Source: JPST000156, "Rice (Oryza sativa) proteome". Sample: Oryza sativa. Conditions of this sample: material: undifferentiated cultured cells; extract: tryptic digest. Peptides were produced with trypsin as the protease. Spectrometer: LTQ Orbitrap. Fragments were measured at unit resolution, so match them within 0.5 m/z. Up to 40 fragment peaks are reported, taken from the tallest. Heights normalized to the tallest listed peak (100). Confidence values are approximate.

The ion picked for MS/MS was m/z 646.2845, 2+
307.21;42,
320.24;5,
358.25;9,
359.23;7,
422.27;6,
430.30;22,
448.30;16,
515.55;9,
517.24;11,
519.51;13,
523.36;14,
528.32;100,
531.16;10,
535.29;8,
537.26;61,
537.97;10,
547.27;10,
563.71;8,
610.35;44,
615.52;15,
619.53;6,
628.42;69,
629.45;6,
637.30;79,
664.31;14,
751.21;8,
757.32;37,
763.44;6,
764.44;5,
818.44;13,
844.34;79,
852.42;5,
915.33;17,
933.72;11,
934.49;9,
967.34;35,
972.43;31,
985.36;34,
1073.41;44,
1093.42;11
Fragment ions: {"y2": 307.21, "b3": 320.24, "y3": 422.27, "b5-H2O": 430.30, "b5": 448.30, "b6-H2O": 517.24, "y4": 523.36, "b6": 535.29, "y10^2": 537.26, "y11-H2O^2": 563.71, "y5": 610.35, "prec-H2O^2": 637.30, "b7-H2O": 664.31, "b8-H2O": 751.21, "y6": 757.32, "y7": 844.34, "b9-H2O": 852.42, "y8": 915.33, "b10-H2O": 967.34, "y9": 972.43, "b10": 985.36, "y10": 1073.41}
ID: FATGASFSTDC[Carbamidomethyl]K (confidence 99%)
Modified residues: carbamidomethylation on C11
Monoisotopic mass: 1290.5551 Da
Matched intensity: 66%
Bonds covered: 9 of 11
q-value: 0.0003
Precursor neutral mass: 1290.554 Da
Stretches of unproven order: F1-A2, C11-K12